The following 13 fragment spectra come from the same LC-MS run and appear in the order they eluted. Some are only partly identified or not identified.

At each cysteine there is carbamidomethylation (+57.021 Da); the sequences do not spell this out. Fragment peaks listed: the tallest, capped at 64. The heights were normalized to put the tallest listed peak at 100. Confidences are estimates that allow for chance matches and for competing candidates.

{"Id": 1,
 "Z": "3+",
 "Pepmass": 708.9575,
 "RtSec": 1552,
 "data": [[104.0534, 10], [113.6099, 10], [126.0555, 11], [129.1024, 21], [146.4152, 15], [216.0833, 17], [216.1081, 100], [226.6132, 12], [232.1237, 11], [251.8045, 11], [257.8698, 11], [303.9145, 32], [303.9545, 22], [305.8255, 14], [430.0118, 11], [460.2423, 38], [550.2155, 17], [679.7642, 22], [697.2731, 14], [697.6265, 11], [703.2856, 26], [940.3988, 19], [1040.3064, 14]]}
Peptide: MDNHRDSENSGDSGYPSEK
Probability: 60%
Other candidates: anything else (prob. 40%)
Fragment ions: y4 at 460.2423; b9++ at 550.2155; b12++ at 679.7642; y1-H2O at 129.1024; precursor-NH3+++ at 703.2856; immonium M at 104.0534

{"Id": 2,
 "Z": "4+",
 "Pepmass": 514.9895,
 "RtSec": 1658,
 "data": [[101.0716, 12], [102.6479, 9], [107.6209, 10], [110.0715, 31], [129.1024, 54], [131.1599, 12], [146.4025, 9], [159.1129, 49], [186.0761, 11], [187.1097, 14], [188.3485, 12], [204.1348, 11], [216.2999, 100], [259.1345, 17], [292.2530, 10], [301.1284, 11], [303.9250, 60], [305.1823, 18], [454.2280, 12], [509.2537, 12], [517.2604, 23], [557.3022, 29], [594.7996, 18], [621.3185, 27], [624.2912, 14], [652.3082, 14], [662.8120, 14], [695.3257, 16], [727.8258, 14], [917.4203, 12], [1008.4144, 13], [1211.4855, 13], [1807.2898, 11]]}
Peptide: SVNHETSGGRPMAESPDTGK
Probability: 90%
Precursor error: +0.4 ppm
Share of listed intensity explained: 40%
Cleavages seen: 6 of 19
Protein match: SH3 domain-containing protein 19 (Sh3d19, Q91X43)
Organism: Mus musculus
Order not fixed by the main ion series: S1-V2, N3-T6, S7-A13, E14-S15, P16-D17, G19-K20
Fragment ions: y2 at 204.1348; y3 at 305.1823; y5 at 517.2604; y5++ at 259.1345; y14++ at 695.3257; y18+++ at 624.2912; b2 at 187.1097; b13++ at 662.8120; y1-H2O at 129.1024; y9-H2O at 917.4203; a2 at 159.1129; immonium H at 110.0715

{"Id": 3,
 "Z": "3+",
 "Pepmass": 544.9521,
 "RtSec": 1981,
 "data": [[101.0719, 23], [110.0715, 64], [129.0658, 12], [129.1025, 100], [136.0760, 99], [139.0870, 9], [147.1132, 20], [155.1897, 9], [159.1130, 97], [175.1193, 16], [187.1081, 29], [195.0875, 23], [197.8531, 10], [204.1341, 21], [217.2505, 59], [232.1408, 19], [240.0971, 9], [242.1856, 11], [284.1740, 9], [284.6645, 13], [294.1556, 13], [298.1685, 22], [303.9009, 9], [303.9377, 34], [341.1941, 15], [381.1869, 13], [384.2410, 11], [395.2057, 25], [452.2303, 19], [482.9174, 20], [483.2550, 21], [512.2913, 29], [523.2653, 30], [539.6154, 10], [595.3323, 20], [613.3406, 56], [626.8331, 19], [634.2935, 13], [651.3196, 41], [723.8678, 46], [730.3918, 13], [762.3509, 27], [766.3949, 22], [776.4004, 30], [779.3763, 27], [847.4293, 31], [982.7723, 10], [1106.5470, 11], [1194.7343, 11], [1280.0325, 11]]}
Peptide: SVGHVLHHYYVHGK
Probability: 99%
Precursor error: +1.5 ppm
Share of listed intensity explained: 48%
Cleavages seen: 7 of 13
Order not fixed by the main ion series: S1-V2, G3-H4, V5-H7, Y9-V11
Fragment ions: y1 at 147.1132; y2 at 204.1341; y3 at 341.1941; y6 at 766.3949; y7++ at 452.2303; y10++ at 626.8331; y12++ at 723.8678; y12+++ at 482.9174; b2 at 187.1081; b4 at 381.1869; b7 at 730.3918; y1-H2O at 129.1025; a2 at 159.1130; internal VGH at 294.1556; immonium H at 110.0715; immonium Y at 136.0760; y12+++ M+1 at 483.2550

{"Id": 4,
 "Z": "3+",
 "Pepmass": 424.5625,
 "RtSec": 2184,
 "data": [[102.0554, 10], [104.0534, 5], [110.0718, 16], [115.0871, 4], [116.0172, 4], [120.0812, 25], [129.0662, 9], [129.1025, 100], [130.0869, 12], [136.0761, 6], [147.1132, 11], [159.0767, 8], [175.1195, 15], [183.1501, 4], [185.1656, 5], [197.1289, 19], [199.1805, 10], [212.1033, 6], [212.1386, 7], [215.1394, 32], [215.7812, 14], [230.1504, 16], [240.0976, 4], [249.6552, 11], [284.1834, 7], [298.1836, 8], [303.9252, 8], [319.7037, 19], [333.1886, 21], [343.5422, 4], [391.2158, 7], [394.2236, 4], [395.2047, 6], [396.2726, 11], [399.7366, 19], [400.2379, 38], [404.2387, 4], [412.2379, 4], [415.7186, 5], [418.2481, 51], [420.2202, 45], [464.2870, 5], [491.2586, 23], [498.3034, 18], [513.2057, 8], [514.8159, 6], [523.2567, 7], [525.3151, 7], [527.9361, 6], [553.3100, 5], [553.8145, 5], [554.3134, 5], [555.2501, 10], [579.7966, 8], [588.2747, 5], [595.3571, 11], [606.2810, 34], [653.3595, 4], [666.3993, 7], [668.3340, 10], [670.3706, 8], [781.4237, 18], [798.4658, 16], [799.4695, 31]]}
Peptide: LLRDPADASGTR
Probability: 99%
Precursor error: +2.1 ppm
Share of listed intensity explained: 28%
Cleavages seen: 9 of 11
Protein match: Secretogranin-1 (Chgb, P16014)
Organism: Mus musculus
Order not fixed by the main ion series: R3-D4, G10-T11
Fragment ions: y1 at 175.1195; y3 at 333.1886; y4 at 420.2202; y5 at 491.2586; y6 at 606.2810; y10++ at 523.2567; y11++ at 579.7966; b4 at 498.3034; b4++ at 249.6552; b5 at 595.3571; b5++ at 298.1836; b6 at 666.3993; b7 at 781.4237; b7++ at 391.2158; y6-H2O at 588.2747; a2 at 199.1805

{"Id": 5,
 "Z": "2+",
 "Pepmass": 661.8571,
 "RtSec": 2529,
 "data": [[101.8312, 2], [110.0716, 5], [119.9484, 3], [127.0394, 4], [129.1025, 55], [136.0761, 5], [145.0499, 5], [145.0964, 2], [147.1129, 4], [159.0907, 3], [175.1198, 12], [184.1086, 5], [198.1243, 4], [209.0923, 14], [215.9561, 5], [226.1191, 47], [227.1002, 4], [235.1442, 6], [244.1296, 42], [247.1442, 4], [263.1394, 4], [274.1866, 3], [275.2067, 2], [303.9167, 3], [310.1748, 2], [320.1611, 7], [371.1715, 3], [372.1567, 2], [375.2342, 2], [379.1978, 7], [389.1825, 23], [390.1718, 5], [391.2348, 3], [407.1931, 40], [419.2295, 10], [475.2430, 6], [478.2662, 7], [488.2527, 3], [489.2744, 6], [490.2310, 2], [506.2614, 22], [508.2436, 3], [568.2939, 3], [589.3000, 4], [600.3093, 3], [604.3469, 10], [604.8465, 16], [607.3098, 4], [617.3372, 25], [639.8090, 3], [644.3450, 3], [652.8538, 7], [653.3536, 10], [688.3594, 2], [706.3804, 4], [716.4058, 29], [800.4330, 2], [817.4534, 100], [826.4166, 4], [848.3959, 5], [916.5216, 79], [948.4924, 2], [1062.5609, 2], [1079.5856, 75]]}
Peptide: DKYVTVQNTVR
Probability: 99%
Precursor error: +0.5 ppm
Share of listed intensity explained: 75%
Cleavages seen: 10 of 10
Order not fixed by the main ion series: none
Fragment ions: y1 at 175.1198; y2 at 274.1866; y3 at 375.2342; y4 at 489.2744; y5 at 617.3372; y6 at 716.4058; y7 at 817.4534; y8 at 916.5216; y9 at 1079.5856; y10++ at 604.3469; b2 at 244.1296; b3 at 407.1931; b4 at 506.2614; b5 at 607.3098; b6 at 706.3804; y5-NH3 at 600.3093; y7-NH3 at 800.4330; y9-NH3 at 1062.5609; b2-H2O at 226.1191; b2-NH3 at 227.1002; b3-H2O at 389.1825; b4-H2O at 488.2527; b5-H2O at 589.3000; a3 at 379.1978; a4 at 478.2662; precursor-H2O++ at 652.8538; internal YV-CO at 235.1442; internal YV at 263.1394; internal KYV at 391.2348; immonium Y at 136.0761; precursor-H2O++ M+1 at 653.3536

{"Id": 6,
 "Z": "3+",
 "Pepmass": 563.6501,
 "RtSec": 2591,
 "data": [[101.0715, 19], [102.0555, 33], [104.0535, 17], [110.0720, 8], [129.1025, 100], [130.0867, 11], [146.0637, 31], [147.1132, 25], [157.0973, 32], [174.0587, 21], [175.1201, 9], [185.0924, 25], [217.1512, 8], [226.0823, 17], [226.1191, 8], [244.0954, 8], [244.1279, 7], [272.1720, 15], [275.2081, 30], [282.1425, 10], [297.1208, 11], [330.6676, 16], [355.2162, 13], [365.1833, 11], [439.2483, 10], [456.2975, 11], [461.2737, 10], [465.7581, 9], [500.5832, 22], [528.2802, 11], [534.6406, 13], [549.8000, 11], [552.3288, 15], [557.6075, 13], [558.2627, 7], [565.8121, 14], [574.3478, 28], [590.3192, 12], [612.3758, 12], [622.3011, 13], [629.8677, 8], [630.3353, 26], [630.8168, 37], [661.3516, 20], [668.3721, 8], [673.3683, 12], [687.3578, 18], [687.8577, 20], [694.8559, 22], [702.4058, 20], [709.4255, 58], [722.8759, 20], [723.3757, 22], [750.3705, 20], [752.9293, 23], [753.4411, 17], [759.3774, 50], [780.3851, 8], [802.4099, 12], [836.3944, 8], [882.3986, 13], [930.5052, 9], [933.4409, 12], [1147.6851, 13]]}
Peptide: SPTGAQPAAAKPPPLSAK
Probability: 90%
Precursor error: +1.6 ppm
Share of listed intensity explained: 34%
Cleavages seen: 7 of 17
Protein match: Interferon regulatory factor 2-binding protein 2 (Irf2bp2, E9Q1P8)
Organism: Mus musculus
Order not fixed by the main ion series: G4-Q6, P7-K11, P13-A17
Fragment ions: y1 at 147.1132; y6 at 612.3758; y7 at 709.4255; y7++ at 355.2162; y12 at 1147.6851; y12++ at 574.3478; y15++ at 702.4058; y16++ at 752.9293; y17+++ at 534.6406; b2 at 185.0924; y1-H2O at 129.1025; y1-NH3 at 130.0867; y13-NH3++ at 629.8677; a2 at 157.0973; immonium Q at 101.0715

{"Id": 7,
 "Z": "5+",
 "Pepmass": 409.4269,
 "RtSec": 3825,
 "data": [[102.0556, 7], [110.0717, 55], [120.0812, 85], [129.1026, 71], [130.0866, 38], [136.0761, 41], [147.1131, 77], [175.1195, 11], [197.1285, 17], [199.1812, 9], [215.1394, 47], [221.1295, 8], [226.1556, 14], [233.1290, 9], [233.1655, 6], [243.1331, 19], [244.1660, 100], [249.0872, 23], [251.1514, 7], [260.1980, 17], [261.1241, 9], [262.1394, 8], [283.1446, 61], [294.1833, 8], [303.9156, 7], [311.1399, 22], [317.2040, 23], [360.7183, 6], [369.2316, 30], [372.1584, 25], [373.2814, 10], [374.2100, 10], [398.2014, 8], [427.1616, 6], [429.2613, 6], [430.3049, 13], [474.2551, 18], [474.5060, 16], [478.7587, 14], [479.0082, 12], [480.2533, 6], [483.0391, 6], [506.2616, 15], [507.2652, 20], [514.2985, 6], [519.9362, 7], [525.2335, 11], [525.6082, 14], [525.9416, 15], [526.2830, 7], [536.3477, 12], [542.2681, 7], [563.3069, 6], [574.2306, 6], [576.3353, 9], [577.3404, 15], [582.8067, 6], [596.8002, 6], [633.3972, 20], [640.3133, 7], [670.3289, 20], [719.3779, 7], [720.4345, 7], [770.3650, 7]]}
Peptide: IEILHGSEHVAHSPYILK
Probability: 99%
Precursor error: +1.6 ppm
Share of listed intensity explained: 42%
Cleavages seen: 11 of 17
Protein match: Protein O-glucosyltransferase 3 (Poglut3, G5E897)
Organism: Mus musculus
Order not fixed by the main ion series: I1-E2, G6-H9, V10-H12
Fragment ions: y1 at 147.1131; y2 at 260.1980; y3 at 373.2814; y4 at 536.3477; y5 at 633.3972; y5++ at 317.2040; y6 at 720.4345; y6++ at 360.7183; y9++ at 514.2985; y13++ at 719.3779; y14+++ at 525.6082; y15+++ at 563.3069; b2 at 243.1331; y1-H2O at 129.1026; y1-NH3 at 130.0866; a2 at 215.1394; internal PYI at 374.2100; immonium E at 102.0556; immonium H at 110.0717; immonium Y at 136.0761; y14+++ M+1 at 525.9416

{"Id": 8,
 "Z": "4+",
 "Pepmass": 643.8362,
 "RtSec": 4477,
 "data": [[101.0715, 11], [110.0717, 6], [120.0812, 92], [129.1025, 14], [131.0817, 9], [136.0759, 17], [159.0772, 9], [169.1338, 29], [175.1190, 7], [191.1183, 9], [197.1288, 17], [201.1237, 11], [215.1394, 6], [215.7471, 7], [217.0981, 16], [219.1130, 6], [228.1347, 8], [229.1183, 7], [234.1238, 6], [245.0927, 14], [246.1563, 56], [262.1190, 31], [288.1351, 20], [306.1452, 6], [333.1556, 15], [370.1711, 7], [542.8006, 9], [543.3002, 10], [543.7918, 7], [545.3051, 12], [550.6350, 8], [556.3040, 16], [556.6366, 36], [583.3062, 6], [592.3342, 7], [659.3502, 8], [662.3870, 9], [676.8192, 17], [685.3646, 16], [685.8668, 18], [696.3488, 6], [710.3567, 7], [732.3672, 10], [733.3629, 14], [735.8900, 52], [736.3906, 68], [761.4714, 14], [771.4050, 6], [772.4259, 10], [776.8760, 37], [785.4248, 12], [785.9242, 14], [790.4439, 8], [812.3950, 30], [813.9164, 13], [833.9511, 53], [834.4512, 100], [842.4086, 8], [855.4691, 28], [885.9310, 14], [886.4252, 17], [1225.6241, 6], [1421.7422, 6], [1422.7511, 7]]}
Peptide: TLSYLMPGFIHLDSQPLAREQR
Probability: 60%
Other candidates: anything else (prob. 40%)
Fragment ions: y1 at 175.1190; y5 at 659.3502; y9++ at 542.8006; y14++ at 855.4691; b2 at 215.1394; b2-H2O at 197.1288; b13-H2O++ at 735.8900; immonium Q at 101.0715; immonium H at 110.0717; immonium F at 120.0812; immonium Y at 136.0759; y9++ M+1 at 543.3002; b13-H2O++ M+1 at 736.3906

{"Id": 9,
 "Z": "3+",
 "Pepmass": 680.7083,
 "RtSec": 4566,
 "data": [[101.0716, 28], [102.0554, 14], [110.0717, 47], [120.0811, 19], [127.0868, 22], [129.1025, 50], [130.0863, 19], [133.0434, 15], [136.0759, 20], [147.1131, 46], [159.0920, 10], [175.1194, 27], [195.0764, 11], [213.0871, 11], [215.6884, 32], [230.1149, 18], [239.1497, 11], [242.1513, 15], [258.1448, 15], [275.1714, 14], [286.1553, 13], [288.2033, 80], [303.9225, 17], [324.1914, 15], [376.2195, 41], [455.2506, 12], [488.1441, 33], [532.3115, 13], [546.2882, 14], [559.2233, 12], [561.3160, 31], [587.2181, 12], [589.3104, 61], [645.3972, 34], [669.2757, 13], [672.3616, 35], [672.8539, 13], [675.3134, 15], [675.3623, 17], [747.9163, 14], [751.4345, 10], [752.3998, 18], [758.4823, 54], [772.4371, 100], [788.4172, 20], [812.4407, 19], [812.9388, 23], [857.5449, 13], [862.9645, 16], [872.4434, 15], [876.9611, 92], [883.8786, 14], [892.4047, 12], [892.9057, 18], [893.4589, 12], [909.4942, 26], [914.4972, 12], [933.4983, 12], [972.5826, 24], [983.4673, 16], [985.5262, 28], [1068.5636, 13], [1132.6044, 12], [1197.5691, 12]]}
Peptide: VRELERENLLLEEELR
Probability: 90%
Precursor error: +1.0 ppm
Share of listed intensity explained: 23%
Cleavages seen: 5 of 15
Protein match: Synemin (Synm, Q70IV5)
Organism: Mus musculus
Order not fixed by the main ion series: V1-L10, L11-E12
Fragment ions: y1 at 175.1194; y2 at 288.2033; y4 at 546.2882; y6 at 788.4172; b12++ at 747.9163; b13++ at 812.4407; b14++ at 876.9611; b15++ at 933.4983; b2-NH3 at 239.1497; b2-NH3++ at 120.0811; immonium E at 102.0554; b13++ M+1 at 812.9388

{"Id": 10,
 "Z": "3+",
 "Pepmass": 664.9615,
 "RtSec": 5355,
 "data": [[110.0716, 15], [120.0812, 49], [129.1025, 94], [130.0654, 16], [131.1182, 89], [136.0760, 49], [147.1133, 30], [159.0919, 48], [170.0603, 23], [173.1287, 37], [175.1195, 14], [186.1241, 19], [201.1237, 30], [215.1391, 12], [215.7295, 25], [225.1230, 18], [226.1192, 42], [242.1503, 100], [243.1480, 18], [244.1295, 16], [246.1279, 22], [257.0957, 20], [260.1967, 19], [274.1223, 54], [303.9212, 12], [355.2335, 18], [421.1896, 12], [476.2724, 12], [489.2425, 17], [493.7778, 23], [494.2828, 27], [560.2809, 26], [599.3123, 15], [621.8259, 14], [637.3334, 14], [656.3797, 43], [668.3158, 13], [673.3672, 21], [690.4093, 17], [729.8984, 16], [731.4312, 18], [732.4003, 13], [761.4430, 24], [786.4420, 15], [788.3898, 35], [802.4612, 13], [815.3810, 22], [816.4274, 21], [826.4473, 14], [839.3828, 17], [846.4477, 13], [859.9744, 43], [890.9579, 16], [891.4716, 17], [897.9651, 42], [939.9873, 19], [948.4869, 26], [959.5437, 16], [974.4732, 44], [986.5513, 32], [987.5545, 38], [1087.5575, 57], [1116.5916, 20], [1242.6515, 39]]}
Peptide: WENCMTIDKFSWGYR
Probability: 90%
Precursor error: -1.6 ppm
Share of listed intensity explained: 12%
Cleavages seen: 4 of 14
Protein match: Plasma alpha-L-fucosidase (Fuca2, Q99KR8)
Organism: Mus musculus
Order not fixed by the main ion series: W1-E2, N3-K9, S11-Y14
Fragment ions: y1 at 175.1195; y5 at 668.3158; y6 at 815.3810; y13++ at 839.3828; immonium F at 120.0812; immonium Y at 136.0760; immonium W at 159.0919

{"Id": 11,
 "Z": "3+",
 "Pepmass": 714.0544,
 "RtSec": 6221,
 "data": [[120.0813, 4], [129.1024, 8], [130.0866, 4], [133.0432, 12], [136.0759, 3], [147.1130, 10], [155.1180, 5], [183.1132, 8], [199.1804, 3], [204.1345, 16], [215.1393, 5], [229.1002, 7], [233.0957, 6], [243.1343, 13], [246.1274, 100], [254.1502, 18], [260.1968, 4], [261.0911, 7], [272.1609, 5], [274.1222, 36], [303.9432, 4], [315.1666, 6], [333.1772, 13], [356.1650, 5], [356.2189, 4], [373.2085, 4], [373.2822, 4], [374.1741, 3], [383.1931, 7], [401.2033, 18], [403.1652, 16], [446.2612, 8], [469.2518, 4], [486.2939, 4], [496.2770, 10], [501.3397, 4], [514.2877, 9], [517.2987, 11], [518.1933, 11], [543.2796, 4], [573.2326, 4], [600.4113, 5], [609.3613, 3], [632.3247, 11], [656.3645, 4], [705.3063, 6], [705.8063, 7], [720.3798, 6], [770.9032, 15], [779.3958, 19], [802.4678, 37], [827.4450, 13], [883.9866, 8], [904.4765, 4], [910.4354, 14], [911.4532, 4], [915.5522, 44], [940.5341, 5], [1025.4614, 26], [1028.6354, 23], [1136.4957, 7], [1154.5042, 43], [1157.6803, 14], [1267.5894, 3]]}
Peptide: EMLLLTGLDHITEEELKR
Probability: 90%
Precursor error: +7.8 ppm
Share of listed intensity explained: 10%
Cleavages seen: 6 of 17
Protein match: Interferon-inducible protein AIM2 (Aim2, Q91VJ1)
Organism: Mus musculus
Order not fixed by the main ion series: E1-M2, G7-I11, T12-R18
Fragment ions: y7 at 904.4765; y12++ at 720.3798; y13++ at 770.9032; y14++ at 827.4450; y15++ at 883.9866; y16++ at 940.5341; b2 at 261.0911; b3 at 374.1741; b3-H2O at 356.1650; b4-H2O at 469.2518; a2 at 233.0957
Apparently also in the isolation window: CLEDMFDALEGK, 2+, precursor 714.31. Ions: y1 at 147.1130; y2 at 204.1345; b2 at 274.1222; y3 at 333.1772; b3 at 403.1652; y4 at 446.2612; y5 at 517.2987; b4 at 518.1933; y6 at 632.3247; y7 at 779.3958; y8 at 910.4354; y9 at 1025.4614; y10 at 1154.5042; y11 at 1267.5894

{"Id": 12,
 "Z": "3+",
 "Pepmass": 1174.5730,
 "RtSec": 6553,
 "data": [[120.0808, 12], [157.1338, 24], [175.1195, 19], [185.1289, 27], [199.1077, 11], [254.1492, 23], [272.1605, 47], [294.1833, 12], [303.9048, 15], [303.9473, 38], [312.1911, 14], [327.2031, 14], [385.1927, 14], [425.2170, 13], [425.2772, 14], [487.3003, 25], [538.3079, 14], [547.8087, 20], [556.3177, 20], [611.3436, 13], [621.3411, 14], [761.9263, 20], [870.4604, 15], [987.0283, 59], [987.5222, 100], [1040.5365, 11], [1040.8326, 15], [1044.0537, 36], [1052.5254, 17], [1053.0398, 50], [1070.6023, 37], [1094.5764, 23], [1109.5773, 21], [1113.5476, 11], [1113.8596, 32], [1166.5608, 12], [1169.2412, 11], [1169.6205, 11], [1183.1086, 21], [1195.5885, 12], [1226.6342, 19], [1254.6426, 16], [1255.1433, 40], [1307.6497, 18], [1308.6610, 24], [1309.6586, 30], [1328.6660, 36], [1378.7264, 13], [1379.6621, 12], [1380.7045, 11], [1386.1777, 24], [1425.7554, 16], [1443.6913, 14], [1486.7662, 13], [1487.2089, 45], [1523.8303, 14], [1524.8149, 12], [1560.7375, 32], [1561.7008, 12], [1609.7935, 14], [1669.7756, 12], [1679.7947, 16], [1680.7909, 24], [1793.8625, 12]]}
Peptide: ALSMFSDDFGSFMLPHSEPLAFPARPGGQGNIK
Probability: 60%
Other candidates: anything else (prob. 40%)
Fragment ions: y11++ at 547.8087; y12++ at 621.3411; y15++ at 761.9263; y19++ at 987.0283; y24++ at 1254.6426; b2 at 185.1289; b3 at 272.1605; b3-H2O at 254.1492; b4-H2O at 385.1927; b32-NH3++ at 1679.7947; a2 at 157.1338; immonium F at 120.0808; y19++ M+1 at 987.5222; y24++ M+1 at 1255.1433

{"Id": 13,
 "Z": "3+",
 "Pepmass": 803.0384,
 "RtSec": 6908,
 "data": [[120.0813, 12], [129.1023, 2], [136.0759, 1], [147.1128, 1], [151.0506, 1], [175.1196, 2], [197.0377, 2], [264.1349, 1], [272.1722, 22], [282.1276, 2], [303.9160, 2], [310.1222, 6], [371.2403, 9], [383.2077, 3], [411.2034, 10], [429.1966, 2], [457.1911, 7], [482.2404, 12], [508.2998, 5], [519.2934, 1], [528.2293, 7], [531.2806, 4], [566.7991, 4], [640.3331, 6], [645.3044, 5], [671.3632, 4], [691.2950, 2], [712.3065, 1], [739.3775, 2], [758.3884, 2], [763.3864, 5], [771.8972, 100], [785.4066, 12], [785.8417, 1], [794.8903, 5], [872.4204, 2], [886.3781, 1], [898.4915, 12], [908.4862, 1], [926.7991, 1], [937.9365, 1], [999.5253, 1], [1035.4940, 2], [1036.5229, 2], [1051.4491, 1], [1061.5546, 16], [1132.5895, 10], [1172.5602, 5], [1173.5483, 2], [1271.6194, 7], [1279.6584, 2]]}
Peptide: SGTTWMSEIMDM[Oxidation]IYQGGKLDK
Probability: 35%
Other candidates: SGTTWMSEIM[Oxidation]DMIYQGGKLDK (prob. 25%); anything else (prob. 40%)
These differ only in where the modification sits.
Fragment ions for the leading candidate: y1 at 147.1128; y8 at 908.4862; y15++ at 872.4204; y16++ at 937.9365; y1-H2O at 129.1023; immonium Y at 136.0759

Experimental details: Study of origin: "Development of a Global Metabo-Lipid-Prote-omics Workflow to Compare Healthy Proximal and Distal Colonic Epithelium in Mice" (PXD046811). This sample is of Mus musculus origin. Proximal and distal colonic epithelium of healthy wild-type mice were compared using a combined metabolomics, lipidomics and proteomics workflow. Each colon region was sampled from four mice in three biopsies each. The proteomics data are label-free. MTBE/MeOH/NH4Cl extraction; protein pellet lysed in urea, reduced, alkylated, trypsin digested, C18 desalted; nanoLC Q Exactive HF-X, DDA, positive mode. Experimental condition: genotype: wild type; health: healthy. Digested with trypsin. Fragmentation: HCD; instrument: Q Exactive HF-X.